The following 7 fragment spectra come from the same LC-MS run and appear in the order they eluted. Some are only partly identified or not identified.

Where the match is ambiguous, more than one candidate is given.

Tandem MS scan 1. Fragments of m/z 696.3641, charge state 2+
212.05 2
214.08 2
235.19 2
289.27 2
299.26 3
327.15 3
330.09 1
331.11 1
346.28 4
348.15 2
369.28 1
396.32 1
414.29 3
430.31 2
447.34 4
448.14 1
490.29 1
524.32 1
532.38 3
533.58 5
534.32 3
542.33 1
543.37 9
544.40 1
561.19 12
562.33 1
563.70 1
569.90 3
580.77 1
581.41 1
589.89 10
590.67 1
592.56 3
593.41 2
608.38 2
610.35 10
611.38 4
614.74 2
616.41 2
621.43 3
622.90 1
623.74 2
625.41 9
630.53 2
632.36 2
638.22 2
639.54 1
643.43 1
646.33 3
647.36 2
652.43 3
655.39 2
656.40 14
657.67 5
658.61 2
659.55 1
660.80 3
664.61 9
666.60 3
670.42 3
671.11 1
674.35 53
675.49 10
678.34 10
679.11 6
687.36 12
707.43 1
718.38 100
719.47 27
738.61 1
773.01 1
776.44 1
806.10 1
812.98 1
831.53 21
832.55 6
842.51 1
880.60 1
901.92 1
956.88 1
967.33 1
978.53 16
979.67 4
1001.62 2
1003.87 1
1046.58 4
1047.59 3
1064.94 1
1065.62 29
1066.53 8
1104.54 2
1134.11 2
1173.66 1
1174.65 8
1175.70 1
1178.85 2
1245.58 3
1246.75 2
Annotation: 214.08 [b3], 289.27 [y3], 299.26 [a4], 327.15 [b4], 346.28 [y4], 414.29 [b5], 430.31 [y5-17], 447.34 [y5], 448.14 [y5 M+1], 534.32 [y6], 543.37 [b6-18], 544.40 [b6-18 M+1], 561.19 [b6], 562.33 [b6 M+1], 589.89 [y12^2], 621.43 [y7], 625.41 [y13^2], 656.40 [b7-18], 674.35 [b7], 675.49 [b7 M+1], 687.36 [precursor-18^2], 718.38 [y8], 719.47 [y8 M+1], 831.53 [y9], 832.55 [y9 M+1], 978.53 [y10], 979.67 [y10 M+1], 1046.58 [b11], 1065.62 [y11], 1066.53 [y11 M+1], 1174.65 [b13], 1175.70 [b13 M+1], 1245.58 [b14], 1246.75 [b14 M+1]
Candidate peptides:
1. AAALSM(ox)IPSSTGAAK | 0.99
Precursor error: +0.7 ppm
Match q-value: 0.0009

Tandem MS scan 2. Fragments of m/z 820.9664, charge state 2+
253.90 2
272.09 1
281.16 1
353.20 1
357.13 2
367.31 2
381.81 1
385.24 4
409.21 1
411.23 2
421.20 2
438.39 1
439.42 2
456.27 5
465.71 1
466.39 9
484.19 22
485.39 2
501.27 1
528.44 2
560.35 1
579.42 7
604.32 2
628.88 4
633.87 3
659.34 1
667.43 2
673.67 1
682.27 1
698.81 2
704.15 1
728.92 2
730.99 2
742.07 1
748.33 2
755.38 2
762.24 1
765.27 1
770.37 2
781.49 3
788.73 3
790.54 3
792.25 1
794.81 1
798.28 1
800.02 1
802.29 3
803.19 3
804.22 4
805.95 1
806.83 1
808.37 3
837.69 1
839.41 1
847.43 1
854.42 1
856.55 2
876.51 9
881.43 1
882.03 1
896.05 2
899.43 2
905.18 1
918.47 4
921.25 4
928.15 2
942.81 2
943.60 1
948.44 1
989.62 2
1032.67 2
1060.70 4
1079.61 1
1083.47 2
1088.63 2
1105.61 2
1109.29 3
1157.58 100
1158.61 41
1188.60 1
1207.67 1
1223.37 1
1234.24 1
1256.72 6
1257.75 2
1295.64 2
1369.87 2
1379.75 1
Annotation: 385.24 [b4], 456.27 [a5], 466.39 [b5-18], 484.19 [b5], 485.39 [b5 M+1], 579.42 [y11^2], 628.88 [y12^2], 876.51 [y8], 1060.70 [y10], 1157.58 [y11], 1158.61 [y11 M+1], 1256.72 [y12], 1257.75 [y12 M+1]
Candidate peptides:
1. GTLLVPAINVNDSVTK | 0.99
Precursor error: +2.3 ppm
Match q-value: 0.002

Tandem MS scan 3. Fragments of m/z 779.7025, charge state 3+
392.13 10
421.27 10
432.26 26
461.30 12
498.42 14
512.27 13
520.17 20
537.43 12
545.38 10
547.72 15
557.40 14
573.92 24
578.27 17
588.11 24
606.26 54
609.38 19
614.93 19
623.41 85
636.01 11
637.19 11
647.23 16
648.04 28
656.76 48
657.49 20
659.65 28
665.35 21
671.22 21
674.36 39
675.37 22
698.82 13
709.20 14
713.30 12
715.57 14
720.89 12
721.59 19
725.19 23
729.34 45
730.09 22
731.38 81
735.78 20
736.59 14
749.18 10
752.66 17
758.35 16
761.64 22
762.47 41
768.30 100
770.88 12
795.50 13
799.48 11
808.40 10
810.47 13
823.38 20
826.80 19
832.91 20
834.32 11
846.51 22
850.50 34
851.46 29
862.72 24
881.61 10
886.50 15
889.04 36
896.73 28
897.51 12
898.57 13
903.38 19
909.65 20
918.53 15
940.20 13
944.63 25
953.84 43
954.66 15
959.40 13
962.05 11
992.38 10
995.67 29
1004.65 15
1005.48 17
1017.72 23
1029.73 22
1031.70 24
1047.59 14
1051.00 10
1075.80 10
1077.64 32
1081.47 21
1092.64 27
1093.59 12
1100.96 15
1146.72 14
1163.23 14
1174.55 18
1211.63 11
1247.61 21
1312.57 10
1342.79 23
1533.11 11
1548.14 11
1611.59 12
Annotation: 432.26 [y3], 545.38 [y4], 588.11 [b11^2], 623.41 [b12^2], 674.36 [y5], 675.37 [y5 M+1], 729.34 [b14-18^2], 731.38 [y6], 808.40 [y14^2], 850.50 [b8], 918.53 [y16^2], 953.84 [b18^2], 1017.72 [b19^2], 1092.64 [y9], 1093.59 [y9 M+1], 1174.55 [b11]
Candidate peptides:
1. M(ox)PSAVGYQPNLATEMGELQER | 0.98
Precursor error: +3.4 ppm
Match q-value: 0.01

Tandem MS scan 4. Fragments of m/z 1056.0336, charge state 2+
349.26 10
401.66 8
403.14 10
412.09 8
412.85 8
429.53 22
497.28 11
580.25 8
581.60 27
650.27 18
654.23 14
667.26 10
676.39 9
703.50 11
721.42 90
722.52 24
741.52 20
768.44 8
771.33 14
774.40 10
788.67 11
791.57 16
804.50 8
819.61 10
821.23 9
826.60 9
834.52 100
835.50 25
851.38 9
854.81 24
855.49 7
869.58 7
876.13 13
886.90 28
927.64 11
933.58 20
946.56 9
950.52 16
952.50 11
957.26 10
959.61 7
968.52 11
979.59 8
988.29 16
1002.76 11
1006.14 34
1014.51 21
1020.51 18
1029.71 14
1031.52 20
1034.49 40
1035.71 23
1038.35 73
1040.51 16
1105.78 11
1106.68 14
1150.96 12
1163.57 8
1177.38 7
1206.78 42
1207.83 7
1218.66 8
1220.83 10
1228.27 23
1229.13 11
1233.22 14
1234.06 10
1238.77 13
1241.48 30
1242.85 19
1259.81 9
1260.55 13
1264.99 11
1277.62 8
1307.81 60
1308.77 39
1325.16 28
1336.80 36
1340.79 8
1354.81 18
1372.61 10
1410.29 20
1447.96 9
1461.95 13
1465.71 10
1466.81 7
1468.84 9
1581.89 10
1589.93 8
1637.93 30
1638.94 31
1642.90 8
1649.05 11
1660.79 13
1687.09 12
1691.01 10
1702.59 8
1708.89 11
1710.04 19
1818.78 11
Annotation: 403.14 [b4], 650.27 [y5], 703.50 [y6-18 or b8], 721.42 [y6], 722.52 [y6 M+1], 804.50 [b9], 819.61 [y16^2], 834.52 [y7], 835.50 [y7 M+1], 933.58 [y8], 1034.49 [y9], 1105.78 [y10], 1206.78 [y11], 1207.83 [y11 M+1], 1277.62 [b14], 1307.81 [y12], 1308.77 [y12 M+1], 1372.61 [b15-18], 1465.71 [y14], 1466.81 [y14 M+1], 1589.93 [b17], 1637.93 [y16], 1638.94 [y16 M+1], 1642.90 [b18-18], 1660.79 [b18], 1708.89 [y17]
Candidate peptides:
1. TSDVAGDGTTTATVLAQAIYR | 0.99
Precursor error: -0.7 ppm
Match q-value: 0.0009
From protein: Chaperonin GroEL (groEL, A0A7W8E5M3)
Position in protein: 80-100

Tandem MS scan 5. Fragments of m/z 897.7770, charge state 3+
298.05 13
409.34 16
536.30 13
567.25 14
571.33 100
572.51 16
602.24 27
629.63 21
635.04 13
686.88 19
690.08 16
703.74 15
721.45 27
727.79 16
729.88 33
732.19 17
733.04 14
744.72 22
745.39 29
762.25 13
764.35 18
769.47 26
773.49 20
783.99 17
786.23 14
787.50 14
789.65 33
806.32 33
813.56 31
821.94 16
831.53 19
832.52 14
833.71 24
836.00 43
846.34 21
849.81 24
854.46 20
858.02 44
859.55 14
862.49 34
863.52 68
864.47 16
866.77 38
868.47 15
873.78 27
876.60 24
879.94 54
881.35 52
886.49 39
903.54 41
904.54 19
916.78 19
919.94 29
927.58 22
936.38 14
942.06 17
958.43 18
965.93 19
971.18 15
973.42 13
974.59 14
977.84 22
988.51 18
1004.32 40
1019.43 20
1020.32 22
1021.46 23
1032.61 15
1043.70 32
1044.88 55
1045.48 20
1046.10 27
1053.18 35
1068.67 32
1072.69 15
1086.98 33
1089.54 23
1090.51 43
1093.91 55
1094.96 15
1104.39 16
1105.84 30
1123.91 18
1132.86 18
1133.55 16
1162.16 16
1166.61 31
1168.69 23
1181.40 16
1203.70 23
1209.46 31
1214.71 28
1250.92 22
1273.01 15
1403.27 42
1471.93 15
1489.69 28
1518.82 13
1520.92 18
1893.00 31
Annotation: 764.35 [b7], 806.32 [y7], 863.52 [b8], 864.47 [b8 M+1], 886.49 [y17^2], 903.54 [y8], 904.54 [y8 M+1], 1019.43 [b10], 1032.61 [y9], 1086.98 [b22^2], 1089.54 [y10], 1166.61 [y23^2], 1203.70 [b12], 1489.69 [b15]
Candidate peptides:
1. MVEM(ox)GEAVGVIAAQSIGEPGTQLTMR | 0.65
2. M(ox)VEMGEAVGVIAAQSIGEPGTQLTMR | 0.20

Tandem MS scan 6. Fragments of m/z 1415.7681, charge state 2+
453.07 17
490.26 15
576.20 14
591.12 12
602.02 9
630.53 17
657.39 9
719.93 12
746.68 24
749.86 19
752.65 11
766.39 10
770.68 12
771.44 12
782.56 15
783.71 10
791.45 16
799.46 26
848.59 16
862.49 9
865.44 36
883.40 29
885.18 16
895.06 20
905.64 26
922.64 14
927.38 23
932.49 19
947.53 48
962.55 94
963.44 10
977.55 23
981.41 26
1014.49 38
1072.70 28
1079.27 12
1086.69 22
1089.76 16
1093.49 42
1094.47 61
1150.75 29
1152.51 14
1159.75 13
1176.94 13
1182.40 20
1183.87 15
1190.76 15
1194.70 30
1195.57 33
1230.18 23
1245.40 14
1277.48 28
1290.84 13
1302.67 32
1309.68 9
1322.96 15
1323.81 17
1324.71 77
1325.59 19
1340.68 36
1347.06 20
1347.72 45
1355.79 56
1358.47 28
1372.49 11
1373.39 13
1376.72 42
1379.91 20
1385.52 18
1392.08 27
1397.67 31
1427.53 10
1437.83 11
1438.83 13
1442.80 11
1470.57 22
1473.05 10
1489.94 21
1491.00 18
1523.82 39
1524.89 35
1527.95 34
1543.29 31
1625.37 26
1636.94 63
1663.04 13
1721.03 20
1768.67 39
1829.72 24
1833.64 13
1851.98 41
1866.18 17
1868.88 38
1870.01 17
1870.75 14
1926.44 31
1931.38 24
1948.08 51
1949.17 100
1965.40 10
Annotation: 782.56 [b7], 848.59 [y8], 865.44 [b8-18], 883.40 [b8], 905.64 [y9], 962.55 [y10], 963.44 [y10 M+1], 1093.49 [y11], 1194.70 [y12 or b11], 1245.40 [y24^2], 1323.81 [y13], 1358.47 [y26^2], 1489.94 [b14-18], 1491.00 [b14-18 M+1], 1523.82 [y15], 1524.89 [y15 M+1], 1636.94 [y16 or b15], 1868.88 [b17], 1870.01 [b17 M+1], 1948.08 [y19]
Candidate peptides:
1. DLLLLDVTPLTLSIETMGGVATGMITR | 0.99
Precursor error: -0.5 ppm
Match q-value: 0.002
From protein: Chaperone protein DnaK (dnaK, A0A4Q0T1G3)
Position in protein: 382-408

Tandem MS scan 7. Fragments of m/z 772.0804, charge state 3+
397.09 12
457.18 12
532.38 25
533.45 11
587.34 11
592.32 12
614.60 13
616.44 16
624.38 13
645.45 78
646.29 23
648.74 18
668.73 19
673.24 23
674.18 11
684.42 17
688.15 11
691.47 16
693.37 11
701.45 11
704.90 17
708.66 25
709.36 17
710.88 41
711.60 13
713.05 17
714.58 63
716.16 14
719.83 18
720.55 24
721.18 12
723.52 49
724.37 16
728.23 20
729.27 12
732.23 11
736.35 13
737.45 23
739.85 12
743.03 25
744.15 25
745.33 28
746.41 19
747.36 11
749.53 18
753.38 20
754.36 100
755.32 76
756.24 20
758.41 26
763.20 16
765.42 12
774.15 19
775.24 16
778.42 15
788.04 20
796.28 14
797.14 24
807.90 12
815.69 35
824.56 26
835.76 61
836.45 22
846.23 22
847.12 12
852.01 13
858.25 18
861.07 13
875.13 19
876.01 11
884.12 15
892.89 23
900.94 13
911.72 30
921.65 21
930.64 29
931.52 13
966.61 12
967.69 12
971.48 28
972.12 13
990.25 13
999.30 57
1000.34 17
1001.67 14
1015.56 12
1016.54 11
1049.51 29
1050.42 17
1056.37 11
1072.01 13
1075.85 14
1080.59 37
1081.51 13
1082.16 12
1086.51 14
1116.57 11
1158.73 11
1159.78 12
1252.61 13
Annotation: 532.38 [y5], 533.45 [y5 M+1], 624.38 [b6], 645.45 [y6], 646.29 [y6 M+1], 693.37 [b13^2], 723.52 [b7], 724.37 [b7 M+1], 815.69 [y8], 824.56 [b8], 835.76 [b16^2], 846.23 [y16^2]
Candidate peptides:
1. GVPQIEVTFDIDANGILNVTAK | 0.85
2. other | 0.15
Precursor error: -1.0 ppm
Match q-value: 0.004

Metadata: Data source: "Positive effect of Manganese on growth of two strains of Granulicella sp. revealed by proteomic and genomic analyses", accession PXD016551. Sample from Granulicella sp. Cells bead-beaten in TE buffer, cytosolic proteins separated by SDS-PAGE, lanes cut into 10 slices, in-gel trypsin digestion; EASY-nLC II 76 min gradient, LTQ Orbitrap Velos, data-dependent top-20 CID, positive mode. Sample conditions: strain: WH15; genome: CP042596; material: cells (cytosolic protein extract); time: day 4 of growth; medium: PSYL5 medium. Proteins were digested with trypsin. Mass spectrometer LTQ Orbitrap Velos, fragmentation CID. The fragment scans are low resolution (about ±0.5 m/z).